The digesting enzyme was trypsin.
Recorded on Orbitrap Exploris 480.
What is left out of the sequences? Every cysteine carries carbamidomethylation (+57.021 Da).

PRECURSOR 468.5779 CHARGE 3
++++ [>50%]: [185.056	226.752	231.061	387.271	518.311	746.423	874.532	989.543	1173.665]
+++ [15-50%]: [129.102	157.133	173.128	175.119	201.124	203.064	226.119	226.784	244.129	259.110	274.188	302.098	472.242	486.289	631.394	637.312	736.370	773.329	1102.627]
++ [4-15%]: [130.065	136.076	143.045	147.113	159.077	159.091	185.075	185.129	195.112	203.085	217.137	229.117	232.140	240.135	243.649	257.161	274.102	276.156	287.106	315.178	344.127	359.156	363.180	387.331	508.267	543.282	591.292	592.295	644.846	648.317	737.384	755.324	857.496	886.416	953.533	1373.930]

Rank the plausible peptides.
DDALDKDLMLVR - 99%

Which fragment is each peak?
internal AL-CO 157.133, y1 175.119, internal AL 185.129, internal LD-CO 201.124, a2 203.064, internal LD 229.117, b2 231.061, internal DK 244.129, y2-NH3 257.161, a3 274.102, y2 274.188, b3 302.098, internal DKD 359.156, y3 387.271, internal LDKD 472.242, y4 518.311, y5 631.394, y11++ 644.846, y6 746.423, b7-H2O 755.324, b7 773.329, y7-NH3 857.496, b8 886.416, y8 989.543, y9 1102.627, y10 1173.665

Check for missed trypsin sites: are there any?
Cleavage did not occur after K6; the total is 1.

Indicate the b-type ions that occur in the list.
b2, b3, b7 and b8.

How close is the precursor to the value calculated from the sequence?
The deviation from the calculated m/z of 468.5781 is -0.5 ppm.

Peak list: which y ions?
y1, y2, y3, y4, y5, y6, y8, y9, y10 and y11.